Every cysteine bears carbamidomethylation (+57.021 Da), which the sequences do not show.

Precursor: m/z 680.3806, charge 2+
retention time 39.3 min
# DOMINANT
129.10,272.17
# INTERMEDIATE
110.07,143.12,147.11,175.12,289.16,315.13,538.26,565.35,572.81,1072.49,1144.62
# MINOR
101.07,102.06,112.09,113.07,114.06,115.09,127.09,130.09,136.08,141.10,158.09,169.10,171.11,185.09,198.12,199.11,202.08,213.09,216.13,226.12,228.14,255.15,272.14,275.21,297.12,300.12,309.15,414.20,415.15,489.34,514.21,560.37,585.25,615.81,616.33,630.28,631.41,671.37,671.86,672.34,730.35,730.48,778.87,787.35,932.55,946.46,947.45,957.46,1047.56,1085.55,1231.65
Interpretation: KSPDSDVAATLKK
Confidence in the match: 99%
PTMs: none; Formula: C58H102N16O21; Calculated monoisotopic mass: 1358.7405 Da; Error: +4.5 ppm; Share of listed intensity explained: 43%; From protein: Eukaryotic translation initiation factor 5B (EIF5B, O60841); Species: Homo sapiens; Order not shown by the fragments: S5-D6, T10-L11
Assignments: 147.11 -> y1, 275.21 -> y2, 489.34 -> y4, 560.37 -> y5, 631.41 -> y6, 730.48 -> y7, 932.55 -> y9, 1047.56 -> y10, 1144.62 -> y11, 572.81 -> y11(2+), 1231.65 -> y12, 616.33 -> y12(2+), 216.13 -> b2, 630.28 -> b6, 1085.55 -> b11, 129.10 -> y1-18, 130.09 -> y1-17, 198.12 -> b2-18, 199.11 -> b2-17, 671.37 -> precursor-18(2+), 671.86 -> precursor-17(2+), 300.12 -> int(SPD), 415.15 -> int(PDSD), 514.21 -> int(PDSDV), 585.25 -> int(PDSDVA)

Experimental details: Organisms in this study: Escherichia coli and Homo sapiens. Recorded for this sample: strain: HEK-293; material: cells; method: Q Exactive, data-dependent HCD, unlabeled. Peptides were generated by digestion with trypsin. Ions fragmented via HCD.